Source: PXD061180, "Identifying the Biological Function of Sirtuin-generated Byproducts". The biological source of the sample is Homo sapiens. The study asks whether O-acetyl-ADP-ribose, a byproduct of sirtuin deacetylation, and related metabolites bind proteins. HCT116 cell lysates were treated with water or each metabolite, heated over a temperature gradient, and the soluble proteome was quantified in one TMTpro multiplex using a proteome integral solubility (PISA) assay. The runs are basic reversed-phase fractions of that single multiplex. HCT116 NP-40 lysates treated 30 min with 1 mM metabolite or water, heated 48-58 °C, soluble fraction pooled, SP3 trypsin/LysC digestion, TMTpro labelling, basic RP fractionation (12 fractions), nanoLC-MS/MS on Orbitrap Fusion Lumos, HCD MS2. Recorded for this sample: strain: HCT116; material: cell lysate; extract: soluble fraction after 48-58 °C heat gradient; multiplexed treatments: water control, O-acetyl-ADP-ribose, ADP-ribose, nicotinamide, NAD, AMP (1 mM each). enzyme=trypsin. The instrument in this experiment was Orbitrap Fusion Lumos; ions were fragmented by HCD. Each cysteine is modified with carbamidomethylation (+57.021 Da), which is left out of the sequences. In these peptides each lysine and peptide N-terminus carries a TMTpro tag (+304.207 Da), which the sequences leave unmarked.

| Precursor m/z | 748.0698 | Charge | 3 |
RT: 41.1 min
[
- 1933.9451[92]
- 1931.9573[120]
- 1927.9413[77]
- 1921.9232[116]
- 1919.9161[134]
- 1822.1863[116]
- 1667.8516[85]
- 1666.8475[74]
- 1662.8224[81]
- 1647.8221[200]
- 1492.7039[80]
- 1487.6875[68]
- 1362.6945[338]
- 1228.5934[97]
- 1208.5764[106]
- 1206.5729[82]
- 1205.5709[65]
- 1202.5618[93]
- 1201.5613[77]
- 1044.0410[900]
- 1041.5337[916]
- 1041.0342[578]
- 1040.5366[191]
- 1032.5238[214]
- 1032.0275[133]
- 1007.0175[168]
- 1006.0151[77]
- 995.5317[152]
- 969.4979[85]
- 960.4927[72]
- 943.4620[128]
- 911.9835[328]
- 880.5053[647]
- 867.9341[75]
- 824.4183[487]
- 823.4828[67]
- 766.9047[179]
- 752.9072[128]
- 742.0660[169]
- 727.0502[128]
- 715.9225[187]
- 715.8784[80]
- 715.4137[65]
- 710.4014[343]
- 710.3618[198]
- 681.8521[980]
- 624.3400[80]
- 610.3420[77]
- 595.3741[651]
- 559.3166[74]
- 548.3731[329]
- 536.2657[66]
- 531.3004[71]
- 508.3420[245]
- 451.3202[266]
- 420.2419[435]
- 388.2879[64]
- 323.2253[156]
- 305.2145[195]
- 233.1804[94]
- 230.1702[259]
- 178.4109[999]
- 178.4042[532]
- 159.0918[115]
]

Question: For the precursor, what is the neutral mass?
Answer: Computed: 2241.188 Da. Method: (m/z − 1.00728) × 3.

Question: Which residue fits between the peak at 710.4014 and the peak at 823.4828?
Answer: The gap is 113.0814, which matches leucine or isoleucine (L/I), residue mass 113.0841.

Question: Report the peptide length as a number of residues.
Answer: Residues: 15.

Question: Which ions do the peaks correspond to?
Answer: 451.3202 -> y1, 508.3420 -> y2, 595.3741 -> y3, 710.4014 -> y4, 823.4828 -> y5, 880.5053 -> y6, 995.5317 -> y7, 1666.8475 -> y13, 911.9835 -> y14 2+, 420.2419 -> b1, 531.3004 -> b7 2+, 624.3400 -> b8 2+, 1362.6945 -> b9, 681.8521 -> b9 2+, 710.3618 -> b10 2+, 766.9047 -> b11 2+, 1647.8221 -> b12, 824.4183 -> b12 2+, 867.9341 -> b13 2+, 559.3166 -> b2-NH3, 742.0660 -> parent-H2O 3+, 159.0918 -> Imm-W, 305.2145 -> intact tag, 1667.8516 -> y13 13C

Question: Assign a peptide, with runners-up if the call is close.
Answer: N(+0.98)RPTSISWDGLDSGK [very high, 99%]